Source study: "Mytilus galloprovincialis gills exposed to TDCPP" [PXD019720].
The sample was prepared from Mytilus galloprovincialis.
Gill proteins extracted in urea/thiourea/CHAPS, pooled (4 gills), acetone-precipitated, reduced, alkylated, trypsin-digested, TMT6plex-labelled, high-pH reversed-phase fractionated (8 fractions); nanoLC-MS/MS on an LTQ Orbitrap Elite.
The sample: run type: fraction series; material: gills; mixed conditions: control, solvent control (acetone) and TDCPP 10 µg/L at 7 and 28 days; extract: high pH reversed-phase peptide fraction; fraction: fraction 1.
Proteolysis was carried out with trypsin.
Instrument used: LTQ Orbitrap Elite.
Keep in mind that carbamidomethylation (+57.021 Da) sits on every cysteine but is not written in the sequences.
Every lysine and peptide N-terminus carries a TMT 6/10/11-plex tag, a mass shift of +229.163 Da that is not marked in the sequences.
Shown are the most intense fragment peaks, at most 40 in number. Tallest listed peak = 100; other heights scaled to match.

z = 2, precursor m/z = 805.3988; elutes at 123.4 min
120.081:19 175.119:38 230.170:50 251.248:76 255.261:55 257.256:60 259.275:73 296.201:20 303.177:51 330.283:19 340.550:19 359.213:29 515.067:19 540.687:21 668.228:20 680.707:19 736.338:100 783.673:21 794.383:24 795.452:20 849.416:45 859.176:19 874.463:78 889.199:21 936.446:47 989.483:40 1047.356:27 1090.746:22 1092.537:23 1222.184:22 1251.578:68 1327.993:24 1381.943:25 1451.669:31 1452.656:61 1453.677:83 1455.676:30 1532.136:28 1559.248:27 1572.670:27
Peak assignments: 175.119 y1 +R | 303.177 y2 +Q | 874.463 y7 | 989.483 y8 +D | 1251.578 y10 +FD | 359.213 b1 +E | 736.338 b4 +FDD | 849.416 b5 +L | 936.446 b6 +S | 120.081 immonium F | 230.170 cleaved tag
Match: EFDDLSIEEQR (confidence 99%)
Modifications: only the fixed ones
Calculated monoisotopic mass: 1608.7834 Da
Precursor error: -0.2 ppm
Matched intensity: 38%
Backbone bonds with an ion: 7 of 10
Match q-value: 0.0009
Taxon: Mytilus galloprovincialis
Measured neutral mass: 1608.783 Da